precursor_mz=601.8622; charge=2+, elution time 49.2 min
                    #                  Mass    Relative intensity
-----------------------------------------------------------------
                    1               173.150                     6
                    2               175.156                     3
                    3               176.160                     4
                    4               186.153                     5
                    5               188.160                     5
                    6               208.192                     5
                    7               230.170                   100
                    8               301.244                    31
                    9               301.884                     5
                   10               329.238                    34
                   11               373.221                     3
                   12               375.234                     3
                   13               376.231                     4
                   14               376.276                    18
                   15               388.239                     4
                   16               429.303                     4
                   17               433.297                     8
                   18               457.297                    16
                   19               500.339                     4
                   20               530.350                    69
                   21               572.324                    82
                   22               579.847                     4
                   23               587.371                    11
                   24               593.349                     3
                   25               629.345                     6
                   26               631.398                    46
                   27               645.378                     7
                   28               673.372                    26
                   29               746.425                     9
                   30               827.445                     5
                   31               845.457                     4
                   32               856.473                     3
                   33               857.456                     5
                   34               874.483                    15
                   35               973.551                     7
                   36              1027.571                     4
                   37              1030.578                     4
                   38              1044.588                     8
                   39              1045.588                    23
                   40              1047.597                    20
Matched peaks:
* 376.276 = y1
* 433.297 = y2
* 530.350 = y3
* 631.398 = y4
* 746.425 = y5
* 874.483 = y6
* 329.238 = b1
* 457.297 = b2
* 572.324 = b3
* 673.372 = b4
* 827.445 = b6
* 856.473 = y6-H2O
* 857.456 = y6-NH3
* 301.244 = a1
* 429.303 = a2
* 645.378 = a4
* 593.349 = precursor-NH3^2
* 230.170 = tag ion
Rank 1: [TMT6plex]-VQDTPGK[TMT6plex] (confidence 0.99)
Modified residues: a TMT 6/10/11-plex tag on the N-terminus and a TMT 6/10/11-plex tag on K7; Theoretical neutral mass: 1201.7072 Da; Precursor error: +2.2 ppm; Explained intensity: 77%; Protein's organism: Mus musculus; Order not shown by the fragments: none

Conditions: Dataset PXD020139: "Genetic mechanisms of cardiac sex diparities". Organism: Mus musculus. Sample conditions: material: heart; mixed conditions: sexes and strains or genotypes in one TMT set; fraction: 3. The digesting enzyme was trypsin. Instrument: Q Exactive HF, HCD.